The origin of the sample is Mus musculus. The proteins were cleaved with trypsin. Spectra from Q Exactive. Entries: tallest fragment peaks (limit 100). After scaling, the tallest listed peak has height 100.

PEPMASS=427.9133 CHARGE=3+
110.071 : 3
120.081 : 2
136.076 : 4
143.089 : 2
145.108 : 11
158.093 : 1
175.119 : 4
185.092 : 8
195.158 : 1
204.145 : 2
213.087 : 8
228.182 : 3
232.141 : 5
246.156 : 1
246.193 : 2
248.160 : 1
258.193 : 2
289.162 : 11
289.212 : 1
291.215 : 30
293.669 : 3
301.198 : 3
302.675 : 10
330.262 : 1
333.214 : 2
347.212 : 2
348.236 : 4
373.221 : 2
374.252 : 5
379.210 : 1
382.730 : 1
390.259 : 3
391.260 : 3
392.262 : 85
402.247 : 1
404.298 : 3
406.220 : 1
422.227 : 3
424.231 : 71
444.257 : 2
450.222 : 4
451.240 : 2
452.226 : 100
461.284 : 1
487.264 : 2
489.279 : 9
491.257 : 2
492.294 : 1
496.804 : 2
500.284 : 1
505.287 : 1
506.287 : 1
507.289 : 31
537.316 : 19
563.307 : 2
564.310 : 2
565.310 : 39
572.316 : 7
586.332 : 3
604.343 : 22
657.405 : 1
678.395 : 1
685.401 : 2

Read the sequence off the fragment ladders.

The uncharged mass of the precursor at m/z 427.9133 (3+) is 1280.718 Da.

y-ion ladder, read starting at the C-terminus, from H2O plus a proton (19.018):
y1 291.215: +272.197 = K(+144.10)
y2 392.262: +101.047 = T
y3 507.289: +115.027 = D
y4 604.343: +97.054 = P
Gap from the last y ion to MH+: 677.38 = a gap that this step does not resolve

Starting from a proton (1.007), the b series reads from the N-terminus:
b1 232.141: +231.134 = S with the terminal +144.10
b2 289.162: +57.021 = G
b3 452.226: +163.064 = Y
b4 565.310: +113.084 = L/I
b5 678.395: +113.085 = L/I

Peptide match [+144.1021]-SGYLLPDTK[+144.1021]; calc. mass 1280.722 Da. Note that the steps do not separate L from I.

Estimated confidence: confident
Explained peaks:
452.226,b3
392.262,y2
424.231,a3
565.310,b4
507.289,y3
291.215,y1
604.343,y4
537.316,a4
145.108,whole tag
289.162,b2
302.675,y4(2+)
489.279,y3-H2O
213.087,int PD
185.092,int PD-CO
232.141,b1
374.252,y2-H2O
136.076,imm. Y
293.669,y4-H2O(2+)
586.332,y4-H2O
204.145,a1
678.395,b5